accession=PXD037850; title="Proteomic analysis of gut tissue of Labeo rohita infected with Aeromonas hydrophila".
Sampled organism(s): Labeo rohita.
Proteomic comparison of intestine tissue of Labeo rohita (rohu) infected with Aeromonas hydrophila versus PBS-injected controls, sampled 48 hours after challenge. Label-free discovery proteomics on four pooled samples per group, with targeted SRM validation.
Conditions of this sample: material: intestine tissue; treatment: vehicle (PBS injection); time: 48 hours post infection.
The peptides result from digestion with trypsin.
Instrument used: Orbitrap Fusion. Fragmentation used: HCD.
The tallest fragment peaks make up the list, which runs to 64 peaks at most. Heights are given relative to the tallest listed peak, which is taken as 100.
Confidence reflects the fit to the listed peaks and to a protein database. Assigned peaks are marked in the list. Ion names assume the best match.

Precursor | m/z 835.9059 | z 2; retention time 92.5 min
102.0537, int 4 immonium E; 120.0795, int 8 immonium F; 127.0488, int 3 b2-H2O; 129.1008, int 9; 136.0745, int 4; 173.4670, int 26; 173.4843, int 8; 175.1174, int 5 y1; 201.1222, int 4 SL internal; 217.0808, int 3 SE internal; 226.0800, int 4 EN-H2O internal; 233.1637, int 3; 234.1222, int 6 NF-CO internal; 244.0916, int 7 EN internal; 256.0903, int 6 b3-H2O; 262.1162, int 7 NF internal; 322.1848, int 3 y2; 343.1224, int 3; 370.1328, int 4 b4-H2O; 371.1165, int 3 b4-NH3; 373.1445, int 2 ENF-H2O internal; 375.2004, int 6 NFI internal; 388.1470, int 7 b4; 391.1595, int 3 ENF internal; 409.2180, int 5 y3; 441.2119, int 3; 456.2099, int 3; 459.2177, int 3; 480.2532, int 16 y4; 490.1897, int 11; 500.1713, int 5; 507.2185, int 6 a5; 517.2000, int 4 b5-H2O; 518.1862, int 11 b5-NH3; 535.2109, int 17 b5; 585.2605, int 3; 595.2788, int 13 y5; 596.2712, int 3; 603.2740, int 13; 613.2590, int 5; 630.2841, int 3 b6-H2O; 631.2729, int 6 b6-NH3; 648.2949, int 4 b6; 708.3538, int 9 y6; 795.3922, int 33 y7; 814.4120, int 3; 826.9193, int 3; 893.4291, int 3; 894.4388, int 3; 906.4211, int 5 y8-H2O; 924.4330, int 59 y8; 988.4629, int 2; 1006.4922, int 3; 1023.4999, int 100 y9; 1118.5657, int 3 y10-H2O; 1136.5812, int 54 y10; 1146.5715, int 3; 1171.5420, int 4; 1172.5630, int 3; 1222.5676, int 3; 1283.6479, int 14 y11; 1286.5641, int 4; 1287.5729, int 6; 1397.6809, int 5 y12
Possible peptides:
#1 GSENFIVESLDASFR	99%
Elemental formula: C73H111N19O26
Precursor error: +1.5 ppm
Intensity explained: 76%
Bond coverage: 12 of 14
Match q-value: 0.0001
Residues whose order the peaks leave open: G1-E3